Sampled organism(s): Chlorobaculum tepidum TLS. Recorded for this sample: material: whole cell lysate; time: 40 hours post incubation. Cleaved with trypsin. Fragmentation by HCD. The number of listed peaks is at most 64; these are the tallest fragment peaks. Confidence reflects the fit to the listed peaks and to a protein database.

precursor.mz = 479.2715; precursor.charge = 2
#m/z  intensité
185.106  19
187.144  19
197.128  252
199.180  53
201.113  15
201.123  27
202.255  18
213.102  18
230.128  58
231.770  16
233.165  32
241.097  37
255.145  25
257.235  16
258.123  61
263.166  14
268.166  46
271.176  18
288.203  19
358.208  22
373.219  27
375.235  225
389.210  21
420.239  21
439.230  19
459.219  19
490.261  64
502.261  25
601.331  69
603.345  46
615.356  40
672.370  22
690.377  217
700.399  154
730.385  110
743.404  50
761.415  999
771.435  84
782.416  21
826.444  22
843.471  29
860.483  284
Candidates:
1) PVASLDSLR [0.99]
Modified residues: none; Calculated monoisotopic mass: 956.5291 Da; Bonds covered: 7 of 8; Protein: Phosphoribosylformylglycinamidine synthase subunit PurL (purL, Q8KD17); Species: Chlorobaculum tepidum; Observed mass: 956.528 Da; Order not fixed by the main ion series: L8-R9
Marked peaks:
b2+: 197.128
int. SL: 201.123
b3+: 268.166
y2-NH3+: 271.176
y2+: 288.203
y3-NH3+: 358.208
y3+: 375.235
y4+: 490.261
y5+: 603.345
y6-H2O+: 672.370
y6+: 690.377
y7-H2O+: 743.404
y7+: 761.415
y8+: 860.483